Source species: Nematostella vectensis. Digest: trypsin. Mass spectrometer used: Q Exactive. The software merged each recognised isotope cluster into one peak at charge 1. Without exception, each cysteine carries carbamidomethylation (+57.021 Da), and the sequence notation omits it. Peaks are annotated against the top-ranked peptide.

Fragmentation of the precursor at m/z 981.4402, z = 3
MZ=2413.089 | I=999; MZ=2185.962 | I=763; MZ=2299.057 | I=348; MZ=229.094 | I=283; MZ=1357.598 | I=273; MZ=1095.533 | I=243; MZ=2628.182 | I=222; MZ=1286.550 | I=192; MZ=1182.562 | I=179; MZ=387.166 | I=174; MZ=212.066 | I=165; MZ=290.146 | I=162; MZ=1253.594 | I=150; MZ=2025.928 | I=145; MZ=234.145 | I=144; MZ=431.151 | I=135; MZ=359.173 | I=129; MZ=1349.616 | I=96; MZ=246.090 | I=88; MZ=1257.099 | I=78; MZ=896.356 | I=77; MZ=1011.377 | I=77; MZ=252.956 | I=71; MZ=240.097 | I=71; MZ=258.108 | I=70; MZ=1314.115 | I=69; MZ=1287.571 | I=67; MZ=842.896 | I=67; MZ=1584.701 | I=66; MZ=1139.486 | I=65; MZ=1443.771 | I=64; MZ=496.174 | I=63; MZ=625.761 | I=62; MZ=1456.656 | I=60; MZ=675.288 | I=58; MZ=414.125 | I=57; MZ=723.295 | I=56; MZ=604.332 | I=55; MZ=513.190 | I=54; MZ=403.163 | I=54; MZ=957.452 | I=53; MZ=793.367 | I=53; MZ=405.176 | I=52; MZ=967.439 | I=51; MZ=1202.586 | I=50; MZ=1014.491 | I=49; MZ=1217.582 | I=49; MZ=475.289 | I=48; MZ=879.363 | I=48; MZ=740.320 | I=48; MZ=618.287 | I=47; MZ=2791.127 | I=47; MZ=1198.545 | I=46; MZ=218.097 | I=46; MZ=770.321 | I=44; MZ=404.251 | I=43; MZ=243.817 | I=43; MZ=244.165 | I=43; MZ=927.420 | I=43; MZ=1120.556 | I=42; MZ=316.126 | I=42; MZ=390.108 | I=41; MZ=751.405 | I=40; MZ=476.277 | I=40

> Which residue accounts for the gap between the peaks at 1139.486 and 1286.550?
The separation is 147.064, consistent with phenylalanine (F) at residue mass 147.068.

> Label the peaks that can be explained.
- b2-NH3+, 212.07
- b2+, 229.09
- y2+, 290.15
- b3+, 316.13
- y3-H2O+, 387.17
- internal-CND, 390.11
- y3+, 405.18
- b4-NH3+, 414.13
- b4+, 431.15
- b5-NH3+, 513.19
- b7-NH3+, 740.32
- y7+, 896.36
- b17-H2O++, 957.45
- y8+, 1011.38
- y9+, 1139.49
- y20-NH3++, 1198.55
- y10+, 1286.55
- y22++, 1314.12
- y23++, 1357.60
- y12+, 1456.66
- y13+, 1584.70
- y17+, 2025.93
- y18+, 2185.96
- y19+, 2299.06
- y20+, 2413.09

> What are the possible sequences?
NNSDVNLCNDLVQAVFKDLCMSDDR (0.99)

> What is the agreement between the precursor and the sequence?
The calculated m/z equals 981.4408; accordingly, the error equals -0.6 ppm.

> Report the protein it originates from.
Uncharacterized protein (NEMVEDRAFT_v1g208016, A7S7J3), residues 590 to 614.